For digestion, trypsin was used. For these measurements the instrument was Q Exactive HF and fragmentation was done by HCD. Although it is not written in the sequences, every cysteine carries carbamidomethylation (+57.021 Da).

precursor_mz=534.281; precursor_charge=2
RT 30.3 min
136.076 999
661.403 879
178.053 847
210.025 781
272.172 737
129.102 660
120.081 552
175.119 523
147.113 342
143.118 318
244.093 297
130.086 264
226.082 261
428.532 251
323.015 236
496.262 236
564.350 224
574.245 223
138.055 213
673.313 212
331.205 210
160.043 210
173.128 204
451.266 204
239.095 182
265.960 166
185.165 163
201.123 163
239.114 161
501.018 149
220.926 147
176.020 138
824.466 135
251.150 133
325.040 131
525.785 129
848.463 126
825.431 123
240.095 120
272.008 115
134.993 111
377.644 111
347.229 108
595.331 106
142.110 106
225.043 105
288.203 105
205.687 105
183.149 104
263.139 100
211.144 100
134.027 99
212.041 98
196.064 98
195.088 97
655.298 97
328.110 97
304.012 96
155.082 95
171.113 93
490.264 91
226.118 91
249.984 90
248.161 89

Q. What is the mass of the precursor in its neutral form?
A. Take the m/z, subtract 1.00728, multiply what remains by 2, and you get 1066.547 Da.

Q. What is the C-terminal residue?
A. Arginine [R].

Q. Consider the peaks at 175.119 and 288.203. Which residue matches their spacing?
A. The separation is 113.084, consistent with leucine or isoleucine (L/I) at residue mass 113.084.

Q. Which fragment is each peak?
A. 136.076 = imm Y, 661.403 = y5+, 175.119 = y1+, 244.093 = b2+, 226.082 = b2-H2O+, 564.350 = y4+, 331.205 = y5++, 451.266 = y3+, 824.466 = y6+, 288.203 = y2+

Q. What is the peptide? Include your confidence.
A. ENYPLYIR
ID confidence: near certain
Not ruled out: n/a

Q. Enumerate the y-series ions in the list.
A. y1, y2, y3, y4, y5 and y6.

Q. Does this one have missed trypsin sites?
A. Zero missed sites.